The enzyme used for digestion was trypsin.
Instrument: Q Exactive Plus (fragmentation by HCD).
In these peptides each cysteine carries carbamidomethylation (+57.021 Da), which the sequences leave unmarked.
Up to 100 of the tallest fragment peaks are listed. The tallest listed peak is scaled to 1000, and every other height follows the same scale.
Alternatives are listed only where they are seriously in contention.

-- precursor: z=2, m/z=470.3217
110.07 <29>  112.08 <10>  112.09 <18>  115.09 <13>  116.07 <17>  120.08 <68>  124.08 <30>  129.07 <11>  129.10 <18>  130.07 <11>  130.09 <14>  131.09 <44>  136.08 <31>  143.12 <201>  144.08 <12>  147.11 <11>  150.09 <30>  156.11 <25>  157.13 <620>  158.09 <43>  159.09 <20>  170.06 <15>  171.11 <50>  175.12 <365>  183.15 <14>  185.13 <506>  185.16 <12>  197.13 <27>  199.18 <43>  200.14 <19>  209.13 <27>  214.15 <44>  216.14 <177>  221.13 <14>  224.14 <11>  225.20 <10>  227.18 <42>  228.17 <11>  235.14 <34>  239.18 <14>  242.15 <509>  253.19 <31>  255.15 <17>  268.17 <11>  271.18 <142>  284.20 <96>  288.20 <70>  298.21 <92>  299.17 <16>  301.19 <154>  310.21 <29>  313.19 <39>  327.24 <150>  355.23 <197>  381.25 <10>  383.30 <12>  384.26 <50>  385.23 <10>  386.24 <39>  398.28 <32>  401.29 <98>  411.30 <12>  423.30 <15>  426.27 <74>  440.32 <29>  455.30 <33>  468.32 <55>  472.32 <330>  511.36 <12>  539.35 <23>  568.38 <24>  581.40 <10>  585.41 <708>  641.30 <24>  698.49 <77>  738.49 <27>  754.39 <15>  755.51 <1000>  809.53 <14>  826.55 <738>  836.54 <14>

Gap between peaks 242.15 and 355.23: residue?
The gap comes to 113.08. The residue that fits is leucine or isoleucine (L/I), residue mass 113.08.

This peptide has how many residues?
9 residues in total.

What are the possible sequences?
IAGILAILR
Match probability: 0.95

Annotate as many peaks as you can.
mz,ion
112.09,R-NH3 immonium
129.07,internal-AG
143.12,internal-GI-CO
157.13,a2
158.09,y1-NH3
171.11,internal-GI
175.12,y1
185.13,b2
199.18,internal-IL-CO
214.15,a3
224.14,b3-H2O
227.18,internal-IL
242.15,b3
271.18,y2-NH3
284.20,internal-GIL
288.20,y2
298.21,internal-ILA
327.24,a4
355.23,b4
384.26,y3-NH3
401.29,y3
411.30,internal-ILAI
440.32,a5
455.30,y4-NH3
468.32,b5
472.32,y4
511.36,a6
539.35,b6
568.38,y5-NH3
585.41,y5
698.49,y6
738.49,y7-NH3
755.51,y7
809.53,y8-NH3
826.55,y8

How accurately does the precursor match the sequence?
m/z (calc) = 470.3211; error = +1.2 ppm.

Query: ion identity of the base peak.
The annotation at m/z 755.51 is y7, which stands for the last 7 residues (GILAILR), charge 1+.

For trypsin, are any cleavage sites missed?
Zero missed sites.